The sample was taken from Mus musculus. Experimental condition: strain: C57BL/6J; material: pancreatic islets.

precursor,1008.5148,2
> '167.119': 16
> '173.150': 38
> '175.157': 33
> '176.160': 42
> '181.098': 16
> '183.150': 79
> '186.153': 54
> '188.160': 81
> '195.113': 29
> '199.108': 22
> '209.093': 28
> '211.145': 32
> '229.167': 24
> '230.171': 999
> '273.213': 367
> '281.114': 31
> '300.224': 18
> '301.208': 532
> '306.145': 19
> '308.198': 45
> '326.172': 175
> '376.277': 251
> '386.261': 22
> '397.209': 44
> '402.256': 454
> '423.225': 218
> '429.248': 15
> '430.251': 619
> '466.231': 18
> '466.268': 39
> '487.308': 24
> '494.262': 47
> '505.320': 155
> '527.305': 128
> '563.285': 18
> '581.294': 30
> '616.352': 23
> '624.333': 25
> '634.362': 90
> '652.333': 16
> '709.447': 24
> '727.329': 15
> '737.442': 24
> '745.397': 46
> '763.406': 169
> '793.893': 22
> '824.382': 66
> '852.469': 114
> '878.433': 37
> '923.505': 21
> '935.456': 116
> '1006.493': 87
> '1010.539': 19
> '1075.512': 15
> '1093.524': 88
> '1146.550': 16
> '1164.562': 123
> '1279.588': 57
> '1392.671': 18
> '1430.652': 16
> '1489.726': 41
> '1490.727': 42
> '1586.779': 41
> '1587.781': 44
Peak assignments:
376.277 y1
505.320 y2
634.362 y3
763.406 y4
878.433 y5
935.456 y6
1006.493 y7
1093.524 y8
1164.562 y9
1279.588 y10
1392.671 y11
1489.726 y12
1586.779 y13
793.893 y13++
301.208 b1
430.251 b2
527.305 b3
737.442 b5
852.469 b6
923.505 b7
1010.539 b8
487.308 y2-H2O
616.352 y3-H2O
745.397 y4-H2O
1075.512 y8-H2O
1146.550 y9-H2O
273.213 a1
402.256 a2
709.447 a5
167.119 internal PP-CO
183.150 internal PL-CO
195.113 internal PP
211.145 internal PL
308.198 internal PPL
326.172 internal PLN[Deamidated]
397.209 internal PLN[Deamidated]A
423.225 internal PPLN[Deamidated]
494.262 internal PPLN[Deamidated]A
581.294 internal PPLN[Deamidated]AS
230.171 whole tag
1490.727 y12 iso1
1587.781 y13 iso1
Assignment: [TMT6plex]-AEPPLN[Deamidated]ASAGDQ[Deamidated]EEK[TMT6plex] 99%
Mods: a TMT 6/10/11-plex tag on the N-terminus, deamidation on N6, deamidation on Q12 and a TMT 6/10/11-plex tag on K15; Calculated monoisotopic mass: 2015.0101 Da; Precursor error: +2.5 ppm; Source protein: Hypoxia up-regulated protein 1 (Hyou1, Q9JKR6); Residues: 926-940; Organism: Mus musculus